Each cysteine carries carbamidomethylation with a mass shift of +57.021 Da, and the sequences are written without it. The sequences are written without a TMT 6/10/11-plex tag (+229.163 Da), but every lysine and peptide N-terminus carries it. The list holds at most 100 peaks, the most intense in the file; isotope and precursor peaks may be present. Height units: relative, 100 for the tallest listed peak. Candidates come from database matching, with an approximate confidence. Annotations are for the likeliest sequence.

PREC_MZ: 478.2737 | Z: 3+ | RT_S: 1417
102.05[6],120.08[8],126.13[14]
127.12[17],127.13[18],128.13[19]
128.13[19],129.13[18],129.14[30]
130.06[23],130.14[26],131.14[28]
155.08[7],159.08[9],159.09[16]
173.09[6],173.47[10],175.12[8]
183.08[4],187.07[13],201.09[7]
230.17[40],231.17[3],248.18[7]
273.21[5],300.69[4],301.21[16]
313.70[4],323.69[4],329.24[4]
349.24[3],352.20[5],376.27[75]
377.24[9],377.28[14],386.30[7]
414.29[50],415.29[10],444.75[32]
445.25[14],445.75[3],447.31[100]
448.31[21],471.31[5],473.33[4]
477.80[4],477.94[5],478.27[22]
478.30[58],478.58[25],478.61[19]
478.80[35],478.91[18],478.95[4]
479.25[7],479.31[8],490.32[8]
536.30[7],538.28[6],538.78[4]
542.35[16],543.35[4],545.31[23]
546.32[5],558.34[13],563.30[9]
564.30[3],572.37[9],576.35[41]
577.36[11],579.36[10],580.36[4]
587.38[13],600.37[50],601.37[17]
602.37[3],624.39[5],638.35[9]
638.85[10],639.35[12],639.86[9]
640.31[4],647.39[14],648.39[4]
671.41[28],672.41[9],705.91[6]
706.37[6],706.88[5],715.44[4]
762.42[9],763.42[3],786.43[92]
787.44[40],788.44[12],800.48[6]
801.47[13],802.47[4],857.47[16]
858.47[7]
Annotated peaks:
ion	m/z
immonium E	102.05
reporter	126.13
reporter	127.12
reporter	127.13
reporter	128.13
reporter	128.13
reporter	129.13
reporter	129.14
reporter	130.14
reporter	131.14
internal AD-CO	159.08
immonium W	159.09
internal AE-CO	173.09
internal AE-H2O	183.08
internal AD	187.07
internal AE	201.09
tag ion	230.17
tag ion 13C	231.17
a1	273.21
b1	301.21
y1	376.27
y1 13C	377.28
a2	386.30
b2	414.29
b2 13C	415.29
y2	447.31
y2 13C	448.31
y3-H2O	558.34
a3	572.37
y3	576.35
y3 13C	577.36
b3	600.37
b3 13C	601.37
b3 13C2	602.37
y4	647.39
y4 13C	648.39
b4	671.41
b4 13C	672.41
y5	762.42
y5 13C	763.42
b5	786.43
b5 13C	787.44
b5 13C2	788.44
b6	857.47
b6 13C	858.47
Best match: ALWADAEAK
P(correct): 90%
Calculated mass: 1431.8128 Da; Bond coverage: 8 of 8; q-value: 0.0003; Neutral mass: 1431.799 Da; Residues whose order the peaks leave open: none

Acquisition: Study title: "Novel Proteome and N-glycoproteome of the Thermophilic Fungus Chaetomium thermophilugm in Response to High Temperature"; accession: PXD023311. The specimen is from Thermochaetoides thermophila. The sample: strain: CGMCC 3.17990; material: mycelium; medium: CCM medium; time: 3 days growth; temperature: 30, 50 and 55 °C mixed in one TMT set; fraction: 17. Enzyme: trypsin. Instrument: Q Exactive Plus; fragmentation: HCD.